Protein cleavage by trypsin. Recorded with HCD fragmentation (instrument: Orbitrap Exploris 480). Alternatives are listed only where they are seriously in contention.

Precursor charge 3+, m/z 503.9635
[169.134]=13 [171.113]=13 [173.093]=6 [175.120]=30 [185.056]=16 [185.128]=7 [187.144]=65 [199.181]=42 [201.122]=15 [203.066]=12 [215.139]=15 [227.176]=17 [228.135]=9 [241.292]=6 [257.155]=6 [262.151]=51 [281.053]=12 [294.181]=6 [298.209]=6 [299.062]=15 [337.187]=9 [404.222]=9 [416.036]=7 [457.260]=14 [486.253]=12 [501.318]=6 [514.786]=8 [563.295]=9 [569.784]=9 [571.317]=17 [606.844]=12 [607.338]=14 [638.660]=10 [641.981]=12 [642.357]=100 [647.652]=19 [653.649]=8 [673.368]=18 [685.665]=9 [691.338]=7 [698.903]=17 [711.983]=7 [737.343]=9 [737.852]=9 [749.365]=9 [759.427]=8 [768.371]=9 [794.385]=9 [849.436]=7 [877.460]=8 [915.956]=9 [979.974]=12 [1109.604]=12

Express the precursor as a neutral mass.
First m/z − 1.00728, then × 3: 1508.869 Da.

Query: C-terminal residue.
Residue: arginine (R).

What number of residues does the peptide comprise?
Its length is 13 residues.

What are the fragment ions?
175.12,y(1)
457.26,y(7)(2+)
514.79,y(8)(2+)
571.32,y(9)(2+)
606.84,y(10)(2+)
642.36,y(11)(2+)
698.90,y(12)(2+)
227.18,b(2)
298.21,b(3)
199.18,a(2)

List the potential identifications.
LLAAIDEIDRPKR (very strong)